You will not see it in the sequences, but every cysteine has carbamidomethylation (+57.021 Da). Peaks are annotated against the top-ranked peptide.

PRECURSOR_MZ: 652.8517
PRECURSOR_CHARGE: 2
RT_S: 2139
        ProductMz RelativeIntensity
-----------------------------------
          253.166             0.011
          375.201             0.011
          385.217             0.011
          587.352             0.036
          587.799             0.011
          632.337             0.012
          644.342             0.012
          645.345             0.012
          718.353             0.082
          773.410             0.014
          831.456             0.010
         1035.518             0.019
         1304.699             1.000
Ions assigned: 375.201 is y3, 587.352 is y5, 773.410 is y7, 1035.518 is y9, 385.217 is b3, 718.353 is b6, 587.799 is y10-NH3(2+), 253.166 is b2-NH3, 644.342 is parent-NH3(2+), 1304.699 is parent
Potential peptides:
- LRDFADLVEAR - confident
Mods: none; Theoretical neutral mass: 1303.6884 Da; Cleavages seen: 5 of 10; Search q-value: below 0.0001; From protein: CBS pair-family sensor histidine kinase/receiver domain protein (CCNA_03265, A0A0H3CCV4); Neutral mass: 1303.689 Da; Order taken from the database: L1-R2, A5-D6, L7-V8, E9-R11

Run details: Derived from Caulobacter vibrioides NA1000. Conditions of this sample: strain: NA1000; material: whole cells. Digestion of the proteins employed trypsin. The spectra were recorded on timsTOF Pro.